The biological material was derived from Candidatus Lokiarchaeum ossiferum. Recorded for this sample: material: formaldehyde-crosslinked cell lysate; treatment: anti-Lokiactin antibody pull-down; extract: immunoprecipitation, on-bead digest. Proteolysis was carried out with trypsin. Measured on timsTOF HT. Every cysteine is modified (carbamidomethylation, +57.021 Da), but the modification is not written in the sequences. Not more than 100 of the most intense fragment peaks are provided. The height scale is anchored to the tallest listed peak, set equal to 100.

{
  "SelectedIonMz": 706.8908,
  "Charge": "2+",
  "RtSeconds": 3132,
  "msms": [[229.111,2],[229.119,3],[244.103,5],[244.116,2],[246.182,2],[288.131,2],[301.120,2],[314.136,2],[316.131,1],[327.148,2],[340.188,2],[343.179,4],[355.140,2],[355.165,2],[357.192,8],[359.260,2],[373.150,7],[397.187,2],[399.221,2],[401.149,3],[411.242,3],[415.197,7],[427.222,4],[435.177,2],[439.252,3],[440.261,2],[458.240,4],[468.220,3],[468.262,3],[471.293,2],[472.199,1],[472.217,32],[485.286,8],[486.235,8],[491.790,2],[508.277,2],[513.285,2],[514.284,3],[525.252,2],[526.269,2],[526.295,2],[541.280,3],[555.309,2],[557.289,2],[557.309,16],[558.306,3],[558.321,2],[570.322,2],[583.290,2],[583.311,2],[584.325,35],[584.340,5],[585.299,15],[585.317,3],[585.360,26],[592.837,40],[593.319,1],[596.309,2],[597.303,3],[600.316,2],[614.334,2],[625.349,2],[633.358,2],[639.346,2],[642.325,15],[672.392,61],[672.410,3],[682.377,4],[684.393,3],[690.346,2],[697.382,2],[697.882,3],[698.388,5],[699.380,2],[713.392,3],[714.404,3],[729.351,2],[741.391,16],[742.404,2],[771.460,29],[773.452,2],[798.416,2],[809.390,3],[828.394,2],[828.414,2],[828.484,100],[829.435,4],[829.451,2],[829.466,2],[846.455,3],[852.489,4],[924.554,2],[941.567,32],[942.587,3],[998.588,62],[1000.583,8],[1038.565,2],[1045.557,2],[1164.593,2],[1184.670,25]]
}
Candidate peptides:
1. VEWGLGVSPELVK - 0.99
Modified residues: none; Chemical formula: C66H105N15O19; Precursor mass error: -2.9 ppm; Organism: Candidatus Lokiarchaeum; Measured neutral mass: 1411.767 Da
Matched peaks:
229.119,b2
246.182,y2
314.136,int SPE
316.131,int EW
340.188,int PEL
355.140,int EWG-H2O
357.192,int WGL
359.260,y3
373.150,int EWG
397.187,b3-H2O
415.197,b3
439.252,int PELV
471.293,y9 2+
472.217,b4
486.235,int EWGL
557.309,a5
584.325,y11-NH3 2+
585.299,b5
585.360,y5
592.837,y11 2+
642.325,b6
672.392,y6
697.882,prec-H2O 2+
698.388,prec-NH3 2+
741.391,b7
771.460,y7
828.414,b8
828.484,y8
924.554,y9-NH3
941.567,y9
998.588,y10
1184.670,y11